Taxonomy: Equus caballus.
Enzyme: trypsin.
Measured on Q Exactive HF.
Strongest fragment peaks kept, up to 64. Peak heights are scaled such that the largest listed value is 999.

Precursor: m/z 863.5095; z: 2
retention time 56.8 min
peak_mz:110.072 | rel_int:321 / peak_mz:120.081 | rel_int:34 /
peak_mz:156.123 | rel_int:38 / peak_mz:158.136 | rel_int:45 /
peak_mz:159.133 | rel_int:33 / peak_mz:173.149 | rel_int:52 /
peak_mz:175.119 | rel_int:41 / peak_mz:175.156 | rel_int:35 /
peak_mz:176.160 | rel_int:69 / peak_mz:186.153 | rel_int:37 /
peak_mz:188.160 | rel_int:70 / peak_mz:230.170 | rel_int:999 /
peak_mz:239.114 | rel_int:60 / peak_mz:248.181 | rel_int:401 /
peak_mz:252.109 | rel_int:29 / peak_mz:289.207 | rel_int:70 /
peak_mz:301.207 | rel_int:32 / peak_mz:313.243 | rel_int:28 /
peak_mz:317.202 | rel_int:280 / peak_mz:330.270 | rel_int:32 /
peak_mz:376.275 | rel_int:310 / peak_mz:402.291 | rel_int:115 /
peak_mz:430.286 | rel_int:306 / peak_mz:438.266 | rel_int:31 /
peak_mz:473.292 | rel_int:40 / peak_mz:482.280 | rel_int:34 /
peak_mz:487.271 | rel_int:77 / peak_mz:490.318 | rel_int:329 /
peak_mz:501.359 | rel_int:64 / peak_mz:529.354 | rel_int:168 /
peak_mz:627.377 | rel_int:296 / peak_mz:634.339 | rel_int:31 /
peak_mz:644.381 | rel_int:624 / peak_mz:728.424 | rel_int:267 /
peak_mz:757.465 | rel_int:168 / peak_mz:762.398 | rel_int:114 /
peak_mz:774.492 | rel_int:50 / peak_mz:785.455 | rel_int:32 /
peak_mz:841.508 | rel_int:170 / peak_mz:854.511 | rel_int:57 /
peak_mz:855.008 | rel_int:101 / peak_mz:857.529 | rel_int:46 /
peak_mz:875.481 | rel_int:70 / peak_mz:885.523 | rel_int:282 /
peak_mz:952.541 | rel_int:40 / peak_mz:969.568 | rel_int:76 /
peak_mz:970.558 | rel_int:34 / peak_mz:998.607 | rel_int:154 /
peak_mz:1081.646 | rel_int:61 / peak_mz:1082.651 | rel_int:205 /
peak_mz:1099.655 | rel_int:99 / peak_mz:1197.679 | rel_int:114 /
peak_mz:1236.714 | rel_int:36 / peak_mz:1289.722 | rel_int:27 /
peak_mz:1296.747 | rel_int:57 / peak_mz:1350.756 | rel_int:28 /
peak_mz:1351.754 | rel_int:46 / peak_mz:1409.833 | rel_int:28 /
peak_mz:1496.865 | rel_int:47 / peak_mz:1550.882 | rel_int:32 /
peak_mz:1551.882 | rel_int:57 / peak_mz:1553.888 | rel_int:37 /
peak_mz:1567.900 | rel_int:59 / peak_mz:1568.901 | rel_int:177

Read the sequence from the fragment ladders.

The precursor at m/z 863.5095 with charge 2+ has a neutral mass of 1725.004 Da.

For the y series, read from the C-terminus and start from water plus a proton (19.018):
y1 376.275: +357.257 = K(+229.16)
y2 490.318: +114.043 = N
y3 627.377: +137.059 = H
y4 728.424: +101.047 = T
y5 841.508: +113.084 = L/I
y6 969.568: +128.060 = Q
y7 1082.651: +113.083 = L/I
y8 1197.679: +115.028 = D
y9 1296.747: +99.068 = V
y10 1409.833: +113.086 = L/I
Interval from the last y ion to the full peptide (MH+): 316.18 = S with the terminal +229.16

b-ion ladder, read starting at the N-terminus, from a single proton (1.007):
b1 317.202: +316.195 = S with the terminal +229.16
b2 430.286: +113.084 = L/I
b3 529.354: +99.068 = V
b4 644.381: +115.027 = D
b5 757.465: +113.084 = L/I
b6 885.523: +128.058 = Q
b7 998.607: +113.084 = L/I
b8 1099.655: +101.048 = T
b9 1236.714: +137.059 = H
b10 1350.756: +114.042 = N
Whole peptide (MH+, less water) minus the last b ion: 357.25 = K(+229.16)

The matched peptide is [TMT6plex]-SLVDLQLTHNK[TMT6plex], calculated mass 1725.019 Da. The steps do not tell L from I, so the letters chosen there are not shown by the ladders.

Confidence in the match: 0.99
Labelled peaks:
  376.28 y1
  490.32 y2
  627.38 y3
  728.42 y4
  841.51 y5
  969.57 y6
  1082.65 y7
  1197.68 y8
  1296.75 y9
  1409.83 y10
  317.20 b1
  430.29 b2
  529.35 b3
  644.38 b4
  757.47 b5
  885.52 b6
  998.61 b7
  1099.66 b8
  1236.71 b9
  1350.76 b10
  473.29 y2-NH3
  952.54 y6-NH3
  1081.65 b8-H2O
  289.21 a1
  402.29 a2
  501.36 a3
  857.53 a6
  854.51 precursor-H2O^2
  855.01 precursor-NH3^2
  239.11 int(TH)
  252.11 int(HN)
  110.07 imm. H
  230.17 whole tag
  1351.75 b10 iso1